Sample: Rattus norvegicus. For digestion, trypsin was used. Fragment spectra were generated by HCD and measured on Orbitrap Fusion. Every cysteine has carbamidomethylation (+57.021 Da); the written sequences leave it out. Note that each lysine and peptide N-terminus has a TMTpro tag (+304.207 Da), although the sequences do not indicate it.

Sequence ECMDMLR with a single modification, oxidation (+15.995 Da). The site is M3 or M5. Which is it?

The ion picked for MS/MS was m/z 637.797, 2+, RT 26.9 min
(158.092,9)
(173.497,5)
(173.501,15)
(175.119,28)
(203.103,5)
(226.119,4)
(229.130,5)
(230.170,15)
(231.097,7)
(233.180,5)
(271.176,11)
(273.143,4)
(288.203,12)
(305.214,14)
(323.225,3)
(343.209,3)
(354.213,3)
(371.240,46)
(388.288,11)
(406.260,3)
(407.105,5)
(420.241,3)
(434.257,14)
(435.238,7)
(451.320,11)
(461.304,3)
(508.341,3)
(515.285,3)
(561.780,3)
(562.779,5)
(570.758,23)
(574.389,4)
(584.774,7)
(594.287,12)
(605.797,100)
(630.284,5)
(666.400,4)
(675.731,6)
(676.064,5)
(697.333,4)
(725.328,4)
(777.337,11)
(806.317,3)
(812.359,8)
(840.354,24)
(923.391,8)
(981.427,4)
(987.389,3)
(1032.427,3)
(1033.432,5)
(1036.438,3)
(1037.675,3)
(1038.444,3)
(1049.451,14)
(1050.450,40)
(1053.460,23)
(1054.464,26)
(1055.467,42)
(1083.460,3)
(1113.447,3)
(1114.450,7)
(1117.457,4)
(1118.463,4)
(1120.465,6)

The site is M5, that is, ECMDM(+15.99)LR. Judged by y3 at 435.238, b3 at 725.328 and b4 at 840.354, the fit is to M5 and not to M3.

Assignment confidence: very strong
Assigned peaks: 158.092: y1-NH3, 175.119: y1, 271.176: y2-NH3, 288.203: y2, 305.214: cleaved tag, 371.240: y3-CH4SO, 406.260: a1, 434.257: b1, 435.238: y3, 594.287: b2, 605.797: p-CH4SO 2+, 697.333: a3, 725.328: b3, 777.337: y6-CH4SO, 812.359: a4, 840.354: b4, 923.391: b5-CH4SO, 987.389: b5